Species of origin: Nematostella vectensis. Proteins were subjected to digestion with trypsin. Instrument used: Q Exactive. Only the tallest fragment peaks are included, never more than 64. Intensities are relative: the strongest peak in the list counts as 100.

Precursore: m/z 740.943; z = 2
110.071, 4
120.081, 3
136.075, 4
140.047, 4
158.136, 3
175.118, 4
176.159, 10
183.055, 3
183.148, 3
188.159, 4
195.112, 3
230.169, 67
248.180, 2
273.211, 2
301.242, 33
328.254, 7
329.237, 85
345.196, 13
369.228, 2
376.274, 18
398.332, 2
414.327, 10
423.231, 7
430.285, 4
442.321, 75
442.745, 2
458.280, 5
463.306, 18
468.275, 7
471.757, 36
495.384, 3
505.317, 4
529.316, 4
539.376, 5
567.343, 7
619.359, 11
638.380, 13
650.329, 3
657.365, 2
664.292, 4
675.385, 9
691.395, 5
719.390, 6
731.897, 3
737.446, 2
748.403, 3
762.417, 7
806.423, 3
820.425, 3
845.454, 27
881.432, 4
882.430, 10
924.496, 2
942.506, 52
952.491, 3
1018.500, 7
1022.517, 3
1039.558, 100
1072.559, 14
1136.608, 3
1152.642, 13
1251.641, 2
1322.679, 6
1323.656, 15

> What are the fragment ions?
- 1039.558: y7
- 329.237: b1
- 442.321: b2
- 230.169: tag ion
- 942.506: y6
- 471.757: y6^2
- 301.242: a1
- 845.454: y5
- 376.274: y1
- 1152.642: y8
- 619.359: y3
- 414.327: a2
- 423.231: y5^2
- 539.376: b3
- 505.317: y2
- 664.292: internal PPPENE
- 195.112: internal PP
- 748.403: y4
- 924.496: y6-18

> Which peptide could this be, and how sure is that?
* [+229.1629]-VLPPPENEK[+229.1629] (prob. 99%)

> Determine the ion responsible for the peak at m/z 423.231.
The peak at m/z 423.231 is assigned to y5^2, which represents the last 5 residues (PENEK), charge 2+.

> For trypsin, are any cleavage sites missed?
It has none.

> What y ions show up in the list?
y1, y2, y3, y4, y5, y6, y7 and y8.